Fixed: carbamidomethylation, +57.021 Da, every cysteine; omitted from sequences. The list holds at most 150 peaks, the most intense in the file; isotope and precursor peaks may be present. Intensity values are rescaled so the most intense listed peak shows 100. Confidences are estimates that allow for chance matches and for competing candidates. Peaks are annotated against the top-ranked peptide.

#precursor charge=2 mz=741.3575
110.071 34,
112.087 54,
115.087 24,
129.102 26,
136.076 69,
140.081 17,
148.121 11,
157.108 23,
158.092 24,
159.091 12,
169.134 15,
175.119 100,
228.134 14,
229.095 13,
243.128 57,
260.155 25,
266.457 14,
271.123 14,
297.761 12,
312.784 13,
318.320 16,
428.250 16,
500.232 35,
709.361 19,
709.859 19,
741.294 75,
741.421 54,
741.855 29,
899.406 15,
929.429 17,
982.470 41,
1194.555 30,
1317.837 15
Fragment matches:
175.119 y1
982.470 y8
1194.555 y10
500.232 b4
929.429 b8
157.108 y1-H2O
158.092 y1-NH3
271.123 b2-NH3
260.155 a2
228.134 int(IN)
112.087 Imm-R-NH3
136.076 Imm-Y
Proposed peptide: RMPDAMINNYTR
P(correct): 90%
Modifications: none | Chemical formula: C61H100N20O19S2 | Theoretical neutral mass: 1480.6915 Da | Precursor mass error: +6.0 ppm | Cleavages seen: 4 of 11 | Organism: Chlamydomonas reinhardtii | Order not fixed by the main ion series: R1-M2, P3-D4, A5-N8, N9-T11

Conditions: Taxonomy: Chlamydomonas reinhardtii. Sample conditions: strain: M32; genotype: wild type; material: isolated cilia. enzyme=trypsin. The fragmentation method was HCD, and the measurements were made on Q Exactive HF.